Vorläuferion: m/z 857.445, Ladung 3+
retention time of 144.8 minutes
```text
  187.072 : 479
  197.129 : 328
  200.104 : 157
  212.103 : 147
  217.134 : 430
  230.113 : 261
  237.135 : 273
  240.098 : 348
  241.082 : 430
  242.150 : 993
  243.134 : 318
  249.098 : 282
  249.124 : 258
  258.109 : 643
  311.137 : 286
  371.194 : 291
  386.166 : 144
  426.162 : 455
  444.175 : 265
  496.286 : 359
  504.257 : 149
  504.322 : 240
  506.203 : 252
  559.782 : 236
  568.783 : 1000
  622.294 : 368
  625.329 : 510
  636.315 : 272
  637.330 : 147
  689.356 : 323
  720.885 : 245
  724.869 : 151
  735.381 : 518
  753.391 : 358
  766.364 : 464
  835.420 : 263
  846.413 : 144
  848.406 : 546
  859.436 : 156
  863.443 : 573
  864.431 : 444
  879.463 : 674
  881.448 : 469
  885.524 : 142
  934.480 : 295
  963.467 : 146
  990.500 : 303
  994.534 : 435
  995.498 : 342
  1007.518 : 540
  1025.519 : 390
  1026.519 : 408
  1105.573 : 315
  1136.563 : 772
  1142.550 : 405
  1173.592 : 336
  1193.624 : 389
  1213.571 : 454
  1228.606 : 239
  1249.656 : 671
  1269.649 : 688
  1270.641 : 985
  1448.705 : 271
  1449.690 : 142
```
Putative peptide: KLHEEEIQELQAQIQEQHVQI 99%
Theoretical neutral mass: 2569.3136 Da; Matched intensity: 54%; Backbone bonds with an ion: 12 of 20; Protein's organism: Homo sapiens
Peak annotations: b9++ 568.783 | y2-H2O 242.150 | b9 1136.563 | b7 879.463 | b10 1249.656 | int. QE 258.109 | y7-H2O 863.443 | b8 1007.518 | y6-H2O 735.381 | b10++ 625.329 | y7 881.448 | b6 766.364 | y7-NH3 864.431 | y8 994.534 | y10 1193.624 | y4 496.286 | y6 753.391 | int. QE-H2O 240.098 | b11++ 689.356 | y2-NH3 243.134 | y9-NH3 1105.573 | b8-NH3 990.500 | int. EIQ 371.194 | int. HV 237.135 | int. QE-CO 230.113 | b9-H2O++ 559.782 | int. QA 200.104 | b12++ 724.869 | b8++ 504.257 | b5 637.330 | int. QEQ 386.166

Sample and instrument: Organism(s): Homo sapiens. Experimental condition: material: colon mucosa biopsy (sigmoid); clinical group: healthy control; method: nanoLC C18, Q Exactive Plus, positive DDA, label-free. Fragment ions were generated by HCD.